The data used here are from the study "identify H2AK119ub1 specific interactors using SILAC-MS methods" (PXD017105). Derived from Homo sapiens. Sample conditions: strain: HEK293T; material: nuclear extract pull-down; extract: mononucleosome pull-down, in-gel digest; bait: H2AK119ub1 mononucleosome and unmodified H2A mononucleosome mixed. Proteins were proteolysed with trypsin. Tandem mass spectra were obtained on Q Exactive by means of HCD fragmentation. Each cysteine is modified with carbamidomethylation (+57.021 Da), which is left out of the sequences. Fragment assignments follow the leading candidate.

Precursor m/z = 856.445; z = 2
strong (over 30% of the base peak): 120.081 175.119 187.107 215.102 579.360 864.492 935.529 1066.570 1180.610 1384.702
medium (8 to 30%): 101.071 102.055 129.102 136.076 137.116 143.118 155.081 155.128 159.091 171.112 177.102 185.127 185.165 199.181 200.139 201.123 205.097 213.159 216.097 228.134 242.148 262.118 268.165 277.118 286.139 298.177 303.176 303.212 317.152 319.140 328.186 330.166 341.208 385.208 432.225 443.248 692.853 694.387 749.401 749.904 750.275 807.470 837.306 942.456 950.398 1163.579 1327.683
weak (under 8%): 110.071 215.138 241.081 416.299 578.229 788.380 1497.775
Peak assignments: 175.119 (y1 +R) | 303.212 (y2 +K) | 416.299 (y3 +L) | 579.360 (y4 +Y) | 694.387 (y5 +D) | 807.470 (y6 +L) | 864.492 (y7 +G) | 935.529 (y8 +A) | 1066.570 (y9 +M) | 1180.610 (y10 +N) | 1327.683 (y11 +F) | 1384.702 (y12 +G) | 692.853 (y12²⁺) | 1497.775 (y13 +I) | 749.401 (y13²⁺) | 215.102 (b2 +DV) | 328.186 (b3 +I) | 385.208 (b4 +G) | 1163.579 (y10-NH3) | 187.107 (a2) | 143.118 (int(IG-CO)) | 171.112 (int(IG)) | 177.102 (int(GF-CO)) | 185.165 (int(VI-CO)) | 205.097 (int(GF)) | 213.159 (int(VI)) | 242.148 (int(AGL)) | 262.118 (int(FN)) | 286.139 (int(GLD)) | 319.140 (int(GFN)) | 432.225 (int(IGFN)) | 120.081 (immonium F) | 136.076 (immonium Y) | 749.904 (y13²⁺ iso1)
Shortlist:
1. DVIGFNMAGLDYLKR 99%
Chemical formula: C77H122N20O22S
Calculated monoisotopic mass: 1710.8763 Da
Explained intensity: 72%
Organism: Homo sapiens
Residues whose order the peaks leave open: D1-V2